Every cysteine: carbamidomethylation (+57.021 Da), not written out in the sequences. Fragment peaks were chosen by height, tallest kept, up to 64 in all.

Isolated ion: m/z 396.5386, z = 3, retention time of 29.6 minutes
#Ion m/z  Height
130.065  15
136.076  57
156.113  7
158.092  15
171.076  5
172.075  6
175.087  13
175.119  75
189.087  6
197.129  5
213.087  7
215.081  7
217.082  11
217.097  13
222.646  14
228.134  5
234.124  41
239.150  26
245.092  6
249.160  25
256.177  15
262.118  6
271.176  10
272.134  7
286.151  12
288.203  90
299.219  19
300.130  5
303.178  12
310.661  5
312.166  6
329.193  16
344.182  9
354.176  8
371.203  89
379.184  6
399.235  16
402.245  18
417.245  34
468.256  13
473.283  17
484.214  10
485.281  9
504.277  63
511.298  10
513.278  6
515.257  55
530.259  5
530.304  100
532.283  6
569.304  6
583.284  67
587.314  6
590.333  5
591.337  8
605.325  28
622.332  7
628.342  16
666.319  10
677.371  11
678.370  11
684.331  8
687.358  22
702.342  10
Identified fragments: 175.12 (y(1)), 288.20 (y(2)), 417.25 (y(3)), 504.28 (y(4)), 605.33 (y(5)), 256.18 (b(2)), 371.20 (b(3)), 468.26 (b(4)), 583.28 (b(5)), 684.33 (b(6)), 158.09 (y(1)-NH3), 271.18 (y(2)-NH3), 399.24 (y(3)-H2O), 587.31 (y(5)-H2O), 702.34 (y(6)-H2O), 239.15 (b(2)-NH3), 354.18 (b(3)-NH3), 666.32 (b(6)-H2O), 171.08 (int TS-H2O), 189.09 (int TS), 213.09 (int DP), 217.08 (int DT), 272.13 (int RD), 484.21 (int RDPD)
Top hit: VRDPDTSELR
Assignment confidence: 0.99
Modifications: none; Chemical formula: C48H82N16O19; Monoisotopic mass: 1186.5942 Da; Backbone bonds with an ion: 8 of 9; Protein match: Amine oxidase (KK1_015779, A0A151SZV1); Position in protein: 333-342; Neutral mass: 1186.594 Da

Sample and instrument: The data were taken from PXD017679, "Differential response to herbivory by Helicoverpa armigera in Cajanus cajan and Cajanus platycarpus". The sample analysed here came from Cajanus cajan. Recorded for this sample: material: leaf. Peptides were generated by digestion with trypsin. Spectrometer: Q Exactive HF.